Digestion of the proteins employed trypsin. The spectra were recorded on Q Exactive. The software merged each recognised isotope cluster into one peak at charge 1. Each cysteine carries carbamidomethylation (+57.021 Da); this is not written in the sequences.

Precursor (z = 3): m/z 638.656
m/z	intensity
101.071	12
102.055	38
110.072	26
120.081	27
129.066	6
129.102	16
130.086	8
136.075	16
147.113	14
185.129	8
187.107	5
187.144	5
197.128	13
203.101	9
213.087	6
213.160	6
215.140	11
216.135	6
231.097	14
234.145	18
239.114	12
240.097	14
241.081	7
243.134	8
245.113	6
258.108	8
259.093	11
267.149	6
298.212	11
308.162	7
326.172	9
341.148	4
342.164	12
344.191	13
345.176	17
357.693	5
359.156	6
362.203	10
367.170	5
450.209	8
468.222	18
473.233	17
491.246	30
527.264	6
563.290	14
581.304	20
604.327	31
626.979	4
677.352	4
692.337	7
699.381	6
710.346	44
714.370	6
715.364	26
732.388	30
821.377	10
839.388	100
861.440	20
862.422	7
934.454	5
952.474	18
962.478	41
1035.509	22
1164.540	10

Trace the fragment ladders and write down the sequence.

Neutral mass 1912.946 Da (precursor m/z 638.656, 3+).

y series, read from the C-terminus, beginning at water plus a proton (19.018):
y1 147.113: +128.095 = K
y2 234.145: +87.032 = S
y3 362.203: +128.058 = Q
y4 491.246: +129.043 = E
y5 604.327: +113.081 = L/I
y6 732.388: +128.061 = Q
y8 962.478: +230.090 = a gap that may be E + T, or M + V (this step gives no order)
Delta (MH+ - last y): 951.48 = an unassigned stretch

b series | from N-terminus | start H+ (1.007):
b2 239.114: +238.107 = a gap that may be H + T (this step gives no order)
b3 367.170: +128.056 = Q
b4 468.222: +101.052 = T
b5 581.304: +113.082 = L/I
b6 710.346: +129.042 = E
b7 839.388: +129.042 = E
b8 952.474: +113.086 = L/I

That gives [gap 238.107]QTLEEL[gap 230.090]QLEQSK; these steps do not settle the rest. Each L may be isoleucine.

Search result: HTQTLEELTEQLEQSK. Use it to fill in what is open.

Gap 238.107 -> HT (238.107)
Gap 230.090 -> TE (230.090)
The peptide's calculated mass is 1912.938 Da.

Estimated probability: 99%
Interpreted peaks:
m/z 101.071: imm(Q)
m/z 102.055: imm(E)
m/z 110.072: imm(H)
m/z 129.102: y1-H2O
m/z 130.086: y1-NH3
m/z 147.113: y1
m/z 187.144: internal TL-CO
m/z 197.128: internal TL-H2O
m/z 203.101: internal TE-CO
m/z 213.087: internal TE-H2O
m/z 215.140: internal TL
m/z 216.135: y2-H2O
m/z 231.097: internal TE
m/z 234.145: y2
m/z 239.114: b2
m/z 240.097: internal EQ-H2O
m/z 241.081: internal EE-H2O
m/z 243.134: internal LE
m/z 258.108: internal EQ
m/z 259.093: internal EE
m/z 341.148: internal TEQ-H2O
m/z 344.191: y3-H2O
m/z 345.176: y3-NH3
m/z 357.693: y6-H2O²⁺
m/z 359.156: internal TEQ
m/z 362.203: y3
m/z 367.170: b3
m/z 450.209: b4-H2O
m/z 468.222: b4
m/z 473.233: y4-H2O
m/z 491.246: y4
m/z 527.264: b9²⁺
m/z 563.290: b5-H2O
m/z 581.304: b5
m/z 604.327: y5
m/z 692.337: b6-H2O
m/z 710.346: b6
m/z 715.364: y6-NH3
m/z 732.388: y6
m/z 821.377: b7-H2O
m/z 839.388: b7
m/z 934.454: b8-H2O
m/z 952.474: b8
m/z 962.478: y8
m/z 1035.509: b9-H2O